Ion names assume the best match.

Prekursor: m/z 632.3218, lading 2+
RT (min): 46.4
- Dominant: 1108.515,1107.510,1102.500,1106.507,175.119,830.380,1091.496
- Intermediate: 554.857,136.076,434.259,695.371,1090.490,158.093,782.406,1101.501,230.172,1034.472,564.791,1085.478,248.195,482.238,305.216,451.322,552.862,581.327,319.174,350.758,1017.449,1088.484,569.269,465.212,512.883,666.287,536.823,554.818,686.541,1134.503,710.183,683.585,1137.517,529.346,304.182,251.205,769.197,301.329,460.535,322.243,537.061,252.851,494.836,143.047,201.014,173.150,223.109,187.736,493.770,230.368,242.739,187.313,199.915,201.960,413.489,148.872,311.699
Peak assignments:
175.119  y1 +R
319.174  y3 +GS
482.238  y4 +Y
569.269  y5 +S
830.380  y7 +FN
434.259  b1 +[TMTpro]-E
581.327  b2 +F
695.371  b3 +N
782.406  b4 +S
158.093  y1-NH3
465.212  y4-NH3
666.287  y6-NH3
136.076  immonium Y
305.216  intact tag
Potential peptides:
- [TMTpro]-EFNSYGSR (99%)
Calculated mass: 1262.6216 Da; Precursor mass error: +5.9 ppm; Matched intensity: 23%; Bond coverage: 6 of 7; From protein: Cytoplasmic aconitate hydratase (Aco1, P28271); Taxon: Mus musculus

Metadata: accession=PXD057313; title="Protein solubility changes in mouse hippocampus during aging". The analysed material came from Mus musculus. The sample: run type: fraction series; material: hippocampus; fraction: 34. Protease for the digest: trypsin. Acquisition: HCD on Orbitrap Exploris 480.